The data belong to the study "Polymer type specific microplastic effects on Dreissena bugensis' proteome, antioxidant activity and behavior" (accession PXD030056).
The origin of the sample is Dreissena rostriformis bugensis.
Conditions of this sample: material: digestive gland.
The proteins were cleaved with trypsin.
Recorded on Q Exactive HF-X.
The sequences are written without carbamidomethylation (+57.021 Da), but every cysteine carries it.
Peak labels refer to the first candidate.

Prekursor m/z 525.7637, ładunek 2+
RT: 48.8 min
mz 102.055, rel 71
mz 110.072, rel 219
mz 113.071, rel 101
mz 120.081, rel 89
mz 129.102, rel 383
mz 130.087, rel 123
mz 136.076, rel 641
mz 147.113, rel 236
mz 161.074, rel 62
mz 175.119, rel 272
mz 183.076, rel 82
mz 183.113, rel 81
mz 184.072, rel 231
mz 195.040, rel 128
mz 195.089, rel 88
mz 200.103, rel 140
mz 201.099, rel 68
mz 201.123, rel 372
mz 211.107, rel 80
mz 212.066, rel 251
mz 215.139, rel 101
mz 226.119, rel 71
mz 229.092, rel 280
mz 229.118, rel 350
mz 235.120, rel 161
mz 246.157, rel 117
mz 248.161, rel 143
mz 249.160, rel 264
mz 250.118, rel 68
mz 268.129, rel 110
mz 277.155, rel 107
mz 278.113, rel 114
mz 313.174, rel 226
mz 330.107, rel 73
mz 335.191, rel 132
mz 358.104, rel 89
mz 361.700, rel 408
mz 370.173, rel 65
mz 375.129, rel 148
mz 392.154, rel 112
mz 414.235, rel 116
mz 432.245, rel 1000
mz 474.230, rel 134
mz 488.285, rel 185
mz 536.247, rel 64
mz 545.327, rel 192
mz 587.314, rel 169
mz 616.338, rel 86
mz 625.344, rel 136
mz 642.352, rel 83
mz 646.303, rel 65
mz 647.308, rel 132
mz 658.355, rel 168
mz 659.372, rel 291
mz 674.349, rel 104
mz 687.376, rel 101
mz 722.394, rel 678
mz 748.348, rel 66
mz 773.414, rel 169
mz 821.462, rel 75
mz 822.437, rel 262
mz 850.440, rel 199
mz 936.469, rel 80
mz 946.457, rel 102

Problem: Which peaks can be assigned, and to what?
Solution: 147.113 y1, 248.161 y2, 335.191 y3, 432.245 y4, 545.327 y5, 659.372 y6, 822.437 y7, 936.469 y8, 229.092 b2, 392.154 b3, 129.102 y1-H2O, 130.087 y1-NH3, 414.235 y4-H2O, 642.352 y6-NH3, 212.066 b2-NH3, 375.129 b3-NH3, 201.099 a2, 136.076 immonium Y

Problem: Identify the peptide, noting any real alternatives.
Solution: NNYNLPSTK
Probability correct: 99%

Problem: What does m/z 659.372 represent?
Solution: m/z 659.372 represents y6, namely the last 6 residues (NLPSTK), charge 1+.

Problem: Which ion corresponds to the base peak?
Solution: m/z 432.245, ion y4, the last 4 residues (PSTK), charge 1+.